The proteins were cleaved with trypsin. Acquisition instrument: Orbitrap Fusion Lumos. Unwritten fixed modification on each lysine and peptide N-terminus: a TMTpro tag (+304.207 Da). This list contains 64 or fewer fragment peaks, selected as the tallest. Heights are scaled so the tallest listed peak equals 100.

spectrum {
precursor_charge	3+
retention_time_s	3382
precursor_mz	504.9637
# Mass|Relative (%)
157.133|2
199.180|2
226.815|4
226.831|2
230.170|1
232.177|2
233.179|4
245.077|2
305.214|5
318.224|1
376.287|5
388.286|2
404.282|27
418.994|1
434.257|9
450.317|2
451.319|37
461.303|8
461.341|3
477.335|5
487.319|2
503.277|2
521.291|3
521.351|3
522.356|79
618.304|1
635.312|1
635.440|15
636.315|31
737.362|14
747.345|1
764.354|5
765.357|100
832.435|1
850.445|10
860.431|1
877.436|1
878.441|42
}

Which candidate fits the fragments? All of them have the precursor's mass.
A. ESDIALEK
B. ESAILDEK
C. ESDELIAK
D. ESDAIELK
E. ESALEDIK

C, peptide ESDELIAK.

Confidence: 99%
Annotation:
* 451.319 = y1
* 522.356 = y2
* 635.440 = y3
* 318.224 = y3 2+
* 434.257 = b1
* 521.291 = b2
* 636.315 = b3
* 765.357 = b4
* 878.441 = b5
* 503.277 = b2-H2O
* 618.304 = b3-H2O
* 747.345 = b4-H2O
* 860.431 = b5-H2O
* 737.362 = a4
* 850.445 = a5
* 245.077 = int DE
* 305.214 = cleaved tag